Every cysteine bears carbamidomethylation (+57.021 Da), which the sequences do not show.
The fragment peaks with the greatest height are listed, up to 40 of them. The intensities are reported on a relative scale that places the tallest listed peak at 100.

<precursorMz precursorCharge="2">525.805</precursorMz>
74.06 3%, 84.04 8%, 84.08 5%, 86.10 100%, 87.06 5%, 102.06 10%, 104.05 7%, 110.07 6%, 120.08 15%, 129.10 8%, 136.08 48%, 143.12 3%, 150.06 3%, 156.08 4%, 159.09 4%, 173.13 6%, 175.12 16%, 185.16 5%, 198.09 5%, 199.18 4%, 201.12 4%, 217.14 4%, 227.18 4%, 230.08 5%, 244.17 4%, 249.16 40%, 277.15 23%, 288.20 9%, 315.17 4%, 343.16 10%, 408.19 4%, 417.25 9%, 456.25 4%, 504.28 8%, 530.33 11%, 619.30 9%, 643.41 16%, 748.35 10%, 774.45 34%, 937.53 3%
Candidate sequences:
1. LYMLLLER	high
Mods: none
Formula: C49H83N11O12S
Calculated mass: 1049.5943 Da
Protein: DNA damage-binding protein 1 (NEMVEDRAFT_v1g241997, A7S0J1)
Measured neutral mass: 1049.595 Da
Peak identities:
ion	m/z
Imm-E-H2O	84.04
Imm-L/I	86.10
Imm-E	102.06
Imm-M	104.05
Imm-Y	136.08
y_1	175.12
int LL-CO	199.18
int LL	227.18
a_2	249.16
b_2	277.15
b_3	408.19
y_3	417.25
y_4	530.33
y_5	643.41
y_6	774.45

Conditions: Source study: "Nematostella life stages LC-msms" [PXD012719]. The sample comes from Nematostella vectensis. The proteins were cleaved with trypsin. Instrument = Q Exactive. These are deconvoluted peaks, so an ion of higher charge, the precursor included, can appear at its 1+ m/z.